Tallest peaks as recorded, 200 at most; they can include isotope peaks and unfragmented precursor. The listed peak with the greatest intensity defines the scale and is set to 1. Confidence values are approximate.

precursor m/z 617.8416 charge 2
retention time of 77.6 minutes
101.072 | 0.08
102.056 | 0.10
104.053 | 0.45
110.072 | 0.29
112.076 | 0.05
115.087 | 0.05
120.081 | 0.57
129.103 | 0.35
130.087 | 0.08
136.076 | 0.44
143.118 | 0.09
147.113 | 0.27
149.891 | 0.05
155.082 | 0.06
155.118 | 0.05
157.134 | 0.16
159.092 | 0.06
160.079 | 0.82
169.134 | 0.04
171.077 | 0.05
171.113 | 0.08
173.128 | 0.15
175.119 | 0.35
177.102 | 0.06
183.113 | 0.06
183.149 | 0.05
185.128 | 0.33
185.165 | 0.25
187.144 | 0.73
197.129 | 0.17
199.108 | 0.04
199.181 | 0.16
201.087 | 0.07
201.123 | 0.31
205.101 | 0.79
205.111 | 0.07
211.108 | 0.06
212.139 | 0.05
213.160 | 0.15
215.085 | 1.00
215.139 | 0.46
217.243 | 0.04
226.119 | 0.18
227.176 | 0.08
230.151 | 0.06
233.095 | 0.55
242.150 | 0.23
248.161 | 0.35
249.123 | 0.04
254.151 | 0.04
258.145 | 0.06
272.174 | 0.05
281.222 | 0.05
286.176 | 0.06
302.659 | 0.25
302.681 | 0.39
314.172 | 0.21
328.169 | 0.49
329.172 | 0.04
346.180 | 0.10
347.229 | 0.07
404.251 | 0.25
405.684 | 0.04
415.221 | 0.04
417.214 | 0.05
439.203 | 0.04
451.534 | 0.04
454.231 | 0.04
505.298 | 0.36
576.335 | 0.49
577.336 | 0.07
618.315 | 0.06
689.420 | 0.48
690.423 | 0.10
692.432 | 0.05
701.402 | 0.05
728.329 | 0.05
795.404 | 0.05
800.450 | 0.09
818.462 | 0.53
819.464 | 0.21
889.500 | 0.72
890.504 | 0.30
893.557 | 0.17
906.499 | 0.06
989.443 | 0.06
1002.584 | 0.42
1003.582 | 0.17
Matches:
1) MTLAEIATGVTK	99%
Modifications: none; Elemental formula: C53H95N13O18S; Theoretical neutral mass: 1233.6639 Da; Precursor error: +3.9 ppm; Cleavages seen: 10 of 11; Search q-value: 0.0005
Peak annotations: immonium E at 102.056 | immonium M at 104.053 | y1-18 at 129.103 | y1-17 at 130.087 | y1 at 147.113 | internal-LA-28 at 157.134 | internal-VT-28 at 173.128 | internal-VT-18 at 183.113 | internal-LA at 185.128 | internal-TL-28 at 187.144 | internal-TL-18 at 197.129 | internal-AE at 201.087 | internal-VT at 201.123 | a2 at 205.101 | b2-18 at 215.085 | internal-TL at 215.139 | y2-18 at 230.151 | b2 at 233.095 | y2 at 248.161 | internal-TGV at 258.145 | internal-TLA at 286.176 | internal-LAE at 314.172 | b3-18 at 328.169 | b3-18 M+1 at 329.172 | b3 at 346.180 | y3 at 347.229 | y4 at 404.251 | internal-TLAE at 415.221 | b4 at 417.214 | y5 at 505.298 | y6 at 576.335 | y6 M+1 at 577.336 | y7 at 689.420 | y7 M+1 at 690.423 | y8-18 at 800.450 | y8 at 818.462 | y8 M+1 at 819.464 | y9 at 889.500 | y9 M+1 at 890.504 | y10 at 1002.584 | y10 M+1 at 1003.582

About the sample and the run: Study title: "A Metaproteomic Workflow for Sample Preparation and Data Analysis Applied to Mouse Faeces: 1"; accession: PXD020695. Conditions of this sample: organism: mouse gut metagenome; material: faeces. enzyme=trypsin. Note that the data were acquired on Q Exactive HF with HCD fragmentation.